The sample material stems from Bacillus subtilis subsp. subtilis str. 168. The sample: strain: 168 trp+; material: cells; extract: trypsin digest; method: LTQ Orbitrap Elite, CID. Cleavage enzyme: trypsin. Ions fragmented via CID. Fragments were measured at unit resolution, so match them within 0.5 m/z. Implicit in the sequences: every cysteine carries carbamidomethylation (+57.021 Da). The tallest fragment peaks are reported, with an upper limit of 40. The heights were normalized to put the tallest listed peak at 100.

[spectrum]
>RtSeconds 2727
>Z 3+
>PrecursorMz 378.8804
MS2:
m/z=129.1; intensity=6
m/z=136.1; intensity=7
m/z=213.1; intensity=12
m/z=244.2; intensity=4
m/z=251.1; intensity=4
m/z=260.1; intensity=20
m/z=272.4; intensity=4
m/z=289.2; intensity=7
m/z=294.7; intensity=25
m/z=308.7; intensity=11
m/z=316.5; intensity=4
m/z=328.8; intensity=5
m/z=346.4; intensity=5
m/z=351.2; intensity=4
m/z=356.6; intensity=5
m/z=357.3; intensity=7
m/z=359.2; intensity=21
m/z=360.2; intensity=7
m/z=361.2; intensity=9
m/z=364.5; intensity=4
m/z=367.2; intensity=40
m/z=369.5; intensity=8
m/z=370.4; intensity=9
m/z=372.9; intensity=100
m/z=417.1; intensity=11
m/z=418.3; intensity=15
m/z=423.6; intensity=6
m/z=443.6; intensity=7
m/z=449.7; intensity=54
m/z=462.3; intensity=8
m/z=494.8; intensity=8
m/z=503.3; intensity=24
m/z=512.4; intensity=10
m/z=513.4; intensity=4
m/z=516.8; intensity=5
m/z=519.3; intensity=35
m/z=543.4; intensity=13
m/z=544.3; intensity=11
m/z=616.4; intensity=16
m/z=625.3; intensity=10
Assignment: KGLGFITENR (99%)
PTMs: none; Explained intensity: 44%; Cleavages seen: 4 of 9; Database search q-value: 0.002; From protein: Ribose import ATP-binding protein RbsA (rbsA, P36947); Stretches of unproven order: K1-F5, N9-R10
Fragment ions:
y2 +NR: 289.2
y3 +E: 418.3
y4 +T: 519.3
y4 2+: 260.1
b5: 503.3
b6 +I: 616.4
b6 2+: 308.7
b7 2+ +T: 359.2
p-H2O 3+: 372.9